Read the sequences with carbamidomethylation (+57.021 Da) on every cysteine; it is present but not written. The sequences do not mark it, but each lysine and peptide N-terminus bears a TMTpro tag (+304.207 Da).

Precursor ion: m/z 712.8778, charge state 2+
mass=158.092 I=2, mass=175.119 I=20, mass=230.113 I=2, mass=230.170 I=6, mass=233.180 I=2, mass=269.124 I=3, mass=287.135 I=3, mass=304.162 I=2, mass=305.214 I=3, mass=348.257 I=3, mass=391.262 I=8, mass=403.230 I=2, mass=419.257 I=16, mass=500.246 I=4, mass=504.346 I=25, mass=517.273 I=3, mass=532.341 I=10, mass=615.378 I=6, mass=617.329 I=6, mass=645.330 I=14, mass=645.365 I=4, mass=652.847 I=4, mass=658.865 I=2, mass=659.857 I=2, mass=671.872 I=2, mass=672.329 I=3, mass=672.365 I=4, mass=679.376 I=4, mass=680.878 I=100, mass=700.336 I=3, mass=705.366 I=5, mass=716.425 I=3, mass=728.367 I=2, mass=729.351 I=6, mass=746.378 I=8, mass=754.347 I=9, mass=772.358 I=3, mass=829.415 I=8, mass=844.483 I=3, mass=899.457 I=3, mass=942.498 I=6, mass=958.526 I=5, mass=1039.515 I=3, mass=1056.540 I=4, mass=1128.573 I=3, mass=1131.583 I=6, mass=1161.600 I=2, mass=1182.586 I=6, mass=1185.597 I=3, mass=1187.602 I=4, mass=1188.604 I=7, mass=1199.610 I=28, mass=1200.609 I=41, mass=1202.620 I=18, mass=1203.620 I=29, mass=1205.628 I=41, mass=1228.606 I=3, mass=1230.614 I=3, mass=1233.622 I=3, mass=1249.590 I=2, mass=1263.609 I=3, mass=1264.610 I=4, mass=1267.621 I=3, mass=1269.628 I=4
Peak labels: 158.09 is y1-NH3 | 175.12 is y1 | 287.14 is y2-NH3 | 304.16 is y2 | 305.21 is tag ion | 391.26 is a1 | 403.23 is y3 | 419.26 is b1 | 500.25 is y4-NH3 | 504.35 is a2 | 517.27 is y4 | 532.34 is b2 | 615.38 is b3-CH4SO | 645.33 is y5 | 679.38 is b3 | 680.88 is p-CH4SO++ | 716.43 is b4-CH4SO | 728.37 is y6-H2O | 729.35 is y6-NH3 | 746.38 is y6 | 829.42 is y7-CH4SO | 844.48 is b5-CH4SO | 942.50 is y8-CH4SO | 958.53 is b6-CH4SO
Best candidate: NIM[Oxidation]TQNVER
Match confidence: near certain
Molecular formula: C52[13C]7H102N16[15N]2O20S; Calculated mass: 1423.7414 Da; Precursor mass error: -0.2 ppm; Backbone bonds with an ion: 8 of 8; Protein's organism: Mus musculus; Residues the ladder does not order: none

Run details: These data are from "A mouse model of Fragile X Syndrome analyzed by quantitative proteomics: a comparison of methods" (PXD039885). Origin (species): Mus musculus. The sample: material: cerebellum; tmt mix: wild type and Fmr1 knockout. The digest was prepared with trypsin. The instrument in this experiment was Orbitrap Eclipse; ions were fragmented by HCD.